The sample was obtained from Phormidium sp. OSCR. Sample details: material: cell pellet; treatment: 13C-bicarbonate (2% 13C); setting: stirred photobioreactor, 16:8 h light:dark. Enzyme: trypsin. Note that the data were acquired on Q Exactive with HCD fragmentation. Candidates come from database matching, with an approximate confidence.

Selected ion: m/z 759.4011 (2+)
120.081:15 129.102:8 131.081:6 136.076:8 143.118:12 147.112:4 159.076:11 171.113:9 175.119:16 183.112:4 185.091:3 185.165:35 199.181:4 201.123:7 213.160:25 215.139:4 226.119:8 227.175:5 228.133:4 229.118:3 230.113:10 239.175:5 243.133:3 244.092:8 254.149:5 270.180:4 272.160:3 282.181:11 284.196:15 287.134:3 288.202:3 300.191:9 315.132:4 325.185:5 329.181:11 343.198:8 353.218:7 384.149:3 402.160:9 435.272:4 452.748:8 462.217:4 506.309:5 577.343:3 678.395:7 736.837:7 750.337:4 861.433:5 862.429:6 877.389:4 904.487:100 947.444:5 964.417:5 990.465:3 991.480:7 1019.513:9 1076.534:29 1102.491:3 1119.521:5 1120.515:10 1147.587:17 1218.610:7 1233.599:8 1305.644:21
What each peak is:
immonium F: 120.081
int(SA-CO): 131.081
int(SA): 159.076
y1: 175.119
int(LS-H2O): 183.112
a2: 185.165
int(LS): 201.123
b2: 213.160
int(SAA): 230.113
int(AGD): 244.092
int(LSA-H2O): 254.149
int(LSA): 272.160
b3-H2O: 282.181
int(SAAG): 287.134
y2: 288.202
b3: 300.191
int(AAGD): 315.132
int(LSAA): 343.198
b4-H2O: 353.218
y3: 435.272
y8²⁺: 452.748
y4: 506.309
y5: 577.343
y6: 678.395
y8: 904.487
y9: 1019.513
y10: 1076.534
y11: 1147.587
y12: 1218.610
y13: 1305.644
Potential peptides: {"VLSAAGDPETAAFIR": "99%"}
Modifications: none
Error: -0.6 ppm
Cleavages seen: 12 of 14
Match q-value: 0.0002
Residues the ladder does not order: V1-L2, P8-E9